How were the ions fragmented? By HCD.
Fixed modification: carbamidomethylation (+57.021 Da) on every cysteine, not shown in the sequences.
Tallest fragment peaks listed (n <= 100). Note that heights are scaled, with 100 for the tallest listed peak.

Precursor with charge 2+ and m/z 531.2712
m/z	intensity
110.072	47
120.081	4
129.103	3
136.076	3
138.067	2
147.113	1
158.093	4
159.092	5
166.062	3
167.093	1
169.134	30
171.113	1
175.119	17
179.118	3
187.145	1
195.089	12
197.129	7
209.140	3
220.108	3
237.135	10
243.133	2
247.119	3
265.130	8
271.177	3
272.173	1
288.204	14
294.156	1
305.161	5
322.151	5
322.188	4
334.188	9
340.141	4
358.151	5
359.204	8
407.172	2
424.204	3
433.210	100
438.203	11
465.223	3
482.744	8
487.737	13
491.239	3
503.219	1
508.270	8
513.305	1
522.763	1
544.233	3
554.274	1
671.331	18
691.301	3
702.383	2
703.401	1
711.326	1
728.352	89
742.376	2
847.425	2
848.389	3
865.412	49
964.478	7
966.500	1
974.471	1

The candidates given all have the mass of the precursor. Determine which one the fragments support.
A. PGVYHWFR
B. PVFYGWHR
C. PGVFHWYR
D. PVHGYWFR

Best fit: D
The number of matched b and y ions is 6 for A, 6 for B, 3 for C and 12 for D.

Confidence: 0.99
Peak assignments:
m/z 110.072: immonium H
m/z 120.081: immonium F
m/z 136.076: immonium Y
m/z 158.093: y1-NH3
m/z 159.092: immonium W
m/z 167.093: int(HG-CO)
m/z 169.134: a2
m/z 175.119: y1
m/z 179.118: b2-H2O
m/z 195.089: int(HG)
m/z 197.129: b2
m/z 209.140: int(VH-CO)
m/z 237.135: int(VH)
m/z 294.156: int(VHG)
m/z 305.161: y2-NH3
m/z 322.188: y2
m/z 334.188: b3
m/z 358.151: int(HGY)
m/z 407.172: int(GYW)
m/z 433.210: y6++
m/z 482.744: y7++
m/z 491.239: y3-NH3
m/z 508.270: y3
m/z 544.233: int(HGYW)
m/z 554.274: b5
m/z 671.331: y4
m/z 711.326: y5-NH3
m/z 728.352: y5
m/z 848.389: y6-NH3
m/z 865.412: y6
m/z 964.478: y7